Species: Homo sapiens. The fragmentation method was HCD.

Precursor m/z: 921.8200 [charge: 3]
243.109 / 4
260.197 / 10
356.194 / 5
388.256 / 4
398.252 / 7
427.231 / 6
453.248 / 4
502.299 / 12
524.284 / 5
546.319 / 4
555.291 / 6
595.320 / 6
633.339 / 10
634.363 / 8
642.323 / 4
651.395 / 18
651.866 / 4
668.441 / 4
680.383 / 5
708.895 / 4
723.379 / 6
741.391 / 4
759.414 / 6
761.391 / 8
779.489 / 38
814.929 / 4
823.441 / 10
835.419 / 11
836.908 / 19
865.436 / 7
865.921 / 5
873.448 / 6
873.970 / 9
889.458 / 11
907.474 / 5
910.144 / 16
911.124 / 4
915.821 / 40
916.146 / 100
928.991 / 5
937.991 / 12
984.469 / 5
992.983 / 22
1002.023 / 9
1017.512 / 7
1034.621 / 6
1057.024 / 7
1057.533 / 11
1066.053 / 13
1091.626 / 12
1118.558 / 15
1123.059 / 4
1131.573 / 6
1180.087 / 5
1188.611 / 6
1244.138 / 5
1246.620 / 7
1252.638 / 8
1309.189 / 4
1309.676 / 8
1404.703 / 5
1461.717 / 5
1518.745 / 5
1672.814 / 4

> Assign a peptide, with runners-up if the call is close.
QLRGPVKPTGGPGGGGTQTQQQMNQLK, 0.95

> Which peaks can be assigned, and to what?
* 260.20 = y2+ +LK
* 388.26 = y3+ +Q
* 502.30 = y4+ +N
* 633.34 = y5+ +M
* 761.39 = y6+ +Q
* 889.46 = y7+ +Q
* 1017.51 = y8+ +Q
* 1118.56 = y9+ +T
* 1246.62 = y10+ +Q
* 1404.70 = y12+ +GT
* 1461.72 = y13+ +G
* 1518.75 = y14+ +G
* 1672.81 = y16+ +PG
* 836.91 = y16++
* 992.98 = y20++
* 1057.02 = y21++ +K
* 398.25 = b3+ +QLR
* 651.40 = b6+ +GPV
* 779.49 = b7+ +K
* 1034.62 = b10+ +PTG
* 1091.63 = b11+ +G
* 546.32 = b11++
* 651.87 = b14++ +PGG
* 680.38 = b15++ +G
* 708.90 = b16++ +G
* 759.41 = b17++ +T
* 823.44 = b18++ +Q
* 873.97 = b19++ +T
* 937.99 = b20++ +Q
* 1002.02 = b21++ +Q
* 1066.05 = b22++ +Q
* 1131.57 = b23++ +M
* 1188.61 = b24++ +N
* 1252.64 = b25++ +Q
* 1309.19 = b26++ +L
* 984.47 = y20-NH3++
* 1309.68 = y26-NH3++
* 634.36 = b6-NH3+
* 814.93 = b18-NH3++
* 928.99 = b20-H2O++
* 1057.53 = b22-NH3++
* 1123.06 = b23-NH3++
* 1180.09 = b24-NH3++
* 915.82 = precursor-H2O+++
* 916.15 = precursor-NH3+++
* 243.11 = internal NQ
* 356.19 = internal NQL

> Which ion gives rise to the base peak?
m/z: 916.146 | Ion: precursor-NH3+++ | Description: the whole peptide after loss of ammonia

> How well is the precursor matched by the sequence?
The theoretical m/z is 921.8155, which gives an error of +4.9 ppm.

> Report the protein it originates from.
Probable ATP-dependent RNA helicase DDX6 (DDX6, P26196), residues 20 to 46.